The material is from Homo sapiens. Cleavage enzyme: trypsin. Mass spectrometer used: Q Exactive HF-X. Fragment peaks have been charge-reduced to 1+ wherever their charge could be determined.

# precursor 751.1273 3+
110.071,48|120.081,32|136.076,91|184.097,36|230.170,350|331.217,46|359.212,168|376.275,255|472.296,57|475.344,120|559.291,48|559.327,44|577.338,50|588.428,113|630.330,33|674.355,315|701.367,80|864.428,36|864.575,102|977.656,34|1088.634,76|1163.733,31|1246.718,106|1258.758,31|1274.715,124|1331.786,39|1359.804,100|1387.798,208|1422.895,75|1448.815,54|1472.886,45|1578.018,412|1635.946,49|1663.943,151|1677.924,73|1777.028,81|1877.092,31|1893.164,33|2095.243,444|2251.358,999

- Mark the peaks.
  136.076 = immonium Y; 230.170 = whole tag; 331.217 = a1; 359.212 = b1; 376.275 = y1; 472.296 = b2; 475.344 = y2; 559.327 = b3; 588.428 = y3; 674.355 = b4; 864.575 = y5; 977.656 = y6; 1088.634 = b6; 1163.733 = y7; 1246.718 = a7; 1274.715 = b7; 1359.804 = a8; 1387.798 = b8; 1578.018 = y9; 1635.946 = a10; 1663.943 = b10; 1777.028 = b11; 1893.164 = y12; 2251.358 = precursor

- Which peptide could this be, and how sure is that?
  (tmt)-EISN(deam)GK(tmt)WLLYLVK(tmt)
Confidence in the match: almost certain